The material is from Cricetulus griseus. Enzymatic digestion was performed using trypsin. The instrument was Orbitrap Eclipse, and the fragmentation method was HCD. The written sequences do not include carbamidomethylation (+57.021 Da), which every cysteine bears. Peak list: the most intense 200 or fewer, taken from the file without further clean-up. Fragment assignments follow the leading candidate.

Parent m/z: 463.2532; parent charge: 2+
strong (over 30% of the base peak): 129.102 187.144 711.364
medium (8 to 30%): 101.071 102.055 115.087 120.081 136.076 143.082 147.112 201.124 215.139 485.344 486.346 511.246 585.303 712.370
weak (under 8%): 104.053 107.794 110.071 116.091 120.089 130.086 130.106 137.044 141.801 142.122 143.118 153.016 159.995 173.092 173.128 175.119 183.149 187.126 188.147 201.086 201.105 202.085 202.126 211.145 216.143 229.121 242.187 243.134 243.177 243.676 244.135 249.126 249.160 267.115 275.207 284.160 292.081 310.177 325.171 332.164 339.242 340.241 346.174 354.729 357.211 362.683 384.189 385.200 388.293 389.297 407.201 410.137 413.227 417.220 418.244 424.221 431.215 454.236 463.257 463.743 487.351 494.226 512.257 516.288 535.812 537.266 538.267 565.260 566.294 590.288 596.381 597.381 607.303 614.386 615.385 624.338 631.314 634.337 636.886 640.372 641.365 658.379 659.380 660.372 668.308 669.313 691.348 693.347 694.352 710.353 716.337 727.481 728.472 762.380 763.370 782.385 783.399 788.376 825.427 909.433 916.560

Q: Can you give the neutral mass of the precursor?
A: It comes to 924.492 Da, via (m/z − 1.00728) × 2.

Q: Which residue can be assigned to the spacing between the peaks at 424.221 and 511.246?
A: Gap of 87.025 observed, consistent with residue mass 87.032 for serine (S).

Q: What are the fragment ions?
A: y1-H2O (129.102) | y1-NH3 (130.086) | y1-H2O isotope (130.106) | imm Y (136.076) | y1 (147.112) | a2 (187.144) | a2 isotope (188.147) | b2 (215.139) | b2 isotope (216.143) | b3-H2O (284.160) | y2 (310.177) | y3 (424.221) | precursor²⁺ (463.257) | y4-NH3 (494.226) | y4 (511.246) | y5-NH3 (607.303) | y5 (624.338) | y6-H2O (693.347) | y6 (711.364) | y6 isotope (712.370) | b7-NH3 (762.380)

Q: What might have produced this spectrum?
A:
1. TISLSNYK 0.99
Probable co-eluting peptide: M(+15.99)FDVGGQR (2+, m/z 463.21): y1 (175.119) | b3 (410.137) | y4 (417.220) | y5 (516.288) | y6 (631.314)